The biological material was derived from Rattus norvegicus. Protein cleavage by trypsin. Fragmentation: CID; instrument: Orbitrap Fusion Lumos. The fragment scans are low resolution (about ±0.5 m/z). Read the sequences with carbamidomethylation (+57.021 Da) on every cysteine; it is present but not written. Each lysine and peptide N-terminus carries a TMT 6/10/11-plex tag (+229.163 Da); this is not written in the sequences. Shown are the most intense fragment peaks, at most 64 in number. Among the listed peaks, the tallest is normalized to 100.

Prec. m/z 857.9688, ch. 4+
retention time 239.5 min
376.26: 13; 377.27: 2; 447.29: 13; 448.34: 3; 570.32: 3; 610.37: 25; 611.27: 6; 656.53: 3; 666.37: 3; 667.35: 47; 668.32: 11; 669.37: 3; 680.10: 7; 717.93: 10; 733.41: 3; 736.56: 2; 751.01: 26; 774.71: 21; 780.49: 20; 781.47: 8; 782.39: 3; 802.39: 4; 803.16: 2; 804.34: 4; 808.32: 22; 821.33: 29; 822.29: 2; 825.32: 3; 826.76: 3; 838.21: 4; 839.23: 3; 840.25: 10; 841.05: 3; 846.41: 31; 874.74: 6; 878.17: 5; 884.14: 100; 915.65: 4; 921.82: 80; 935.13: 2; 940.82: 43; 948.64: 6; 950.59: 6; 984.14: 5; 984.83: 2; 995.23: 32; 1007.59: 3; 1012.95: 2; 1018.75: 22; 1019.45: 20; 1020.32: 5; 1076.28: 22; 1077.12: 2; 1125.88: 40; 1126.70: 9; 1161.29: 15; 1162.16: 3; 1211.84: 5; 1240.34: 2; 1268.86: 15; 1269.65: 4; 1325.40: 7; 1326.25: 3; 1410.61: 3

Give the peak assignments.
| m/z | ion |
|---|---|
| 376.26 | y1 |
| 447.29 | y2 |
| 610.37 | y3 |
| 667.35 | y4 |
| 780.49 | y5 |
| 950.59 | y7 |
| 1007.59 | y8 |
| 736.56 | b11²⁺ |
| 984.14 | b16²⁺ |
| 1019.45 | b17²⁺ |
| 1076.28 | b18²⁺ |
| 1125.88 | b19²⁺ |
| 1161.29 | b20²⁺ |
| 1211.84 | b21²⁺ |
| 1240.34 | b22²⁺ |
| 1268.86 | b23²⁺ |
| 1325.40 | b24²⁺ |
| 377.27 | y1 M+1 |
| 448.34 | y2 M+1 |
| 611.27 | y3 M+1 |
| 668.32 | y4 M+1 |
| 781.47 | y5 M+1 |

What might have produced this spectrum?
DSGPLVPLHYYGFGYAALVATGGIIGYAK (very strong, 99%)

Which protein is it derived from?
Transmembrane protein 14C (Tmem14c, Q924P2), residues 4 to 32; the same sequence is also encoded elsewhere (other genes: 1).

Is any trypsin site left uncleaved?
None.

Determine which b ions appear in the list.
b11, b16, b17, b18, b19, b20, b21, b22, b23 and b24.